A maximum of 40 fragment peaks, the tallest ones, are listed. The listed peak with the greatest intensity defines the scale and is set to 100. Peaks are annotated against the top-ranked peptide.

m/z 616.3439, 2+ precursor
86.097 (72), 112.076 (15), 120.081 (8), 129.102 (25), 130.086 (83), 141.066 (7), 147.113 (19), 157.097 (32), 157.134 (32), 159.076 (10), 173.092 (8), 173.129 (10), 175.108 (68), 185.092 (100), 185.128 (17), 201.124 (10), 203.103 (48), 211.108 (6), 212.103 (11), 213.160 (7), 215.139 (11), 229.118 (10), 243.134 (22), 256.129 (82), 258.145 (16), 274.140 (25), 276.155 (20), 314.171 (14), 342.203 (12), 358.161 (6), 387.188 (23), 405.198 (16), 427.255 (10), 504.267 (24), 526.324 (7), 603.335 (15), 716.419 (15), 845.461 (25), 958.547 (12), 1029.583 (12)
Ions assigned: 147.11 [y1+ +K]; 276.16 [y2+ +E]; 405.20 [y3+ +E]; 504.27 [y4+ +V]; 603.34 [y5+ +V]; 716.42 [y6+ +L]; 845.46 [y7+ +E]; 958.55 [y8+ +I]; 1029.58 [y9+ +A]; 203.10 [b2+ +TT]; 274.14 [b3+ +A]; 129.10 [y1-H2O+]; 130.09 [y1-NH3+]; 258.15 [y2-H2O+]; 387.19 [y3-H2O+]; 185.09 [b2-H2O+]; 256.13 [b3-H2O+]; 175.11 [a2+]; 157.13 [int AI-CO]; 173.09 [int TA]; 185.13 [int AI]; 201.12 [int VE-CO]; 211.11 [int VE-H2O]; 213.16 [int LV]; 215.14 [int IE-CO]; 229.12 [int VE]; 243.13 [int IE]; 314.17 [int AIE]; 342.20 [int ELV]; 358.16 [int VEE]; 427.26 [int AIEL]; 86.10 [imm. L/I]
Shortlist:
* TTAIELVVEEK 0.99
Modified residues: none; Calculated monoisotopic mass: 1230.6707 Da; Mass error: +2.0 ppm; Matched intensity: 90%; Backbone bonds with an ion: 9 of 10; Taxon: Vibrio anguillarum

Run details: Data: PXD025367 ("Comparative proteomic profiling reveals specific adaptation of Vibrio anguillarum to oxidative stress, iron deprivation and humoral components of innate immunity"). The material is from Vibrio anguillarum. Proteolysis: trypsin. The instrument in this experiment was Q Exactive; ions were fragmented by HCD.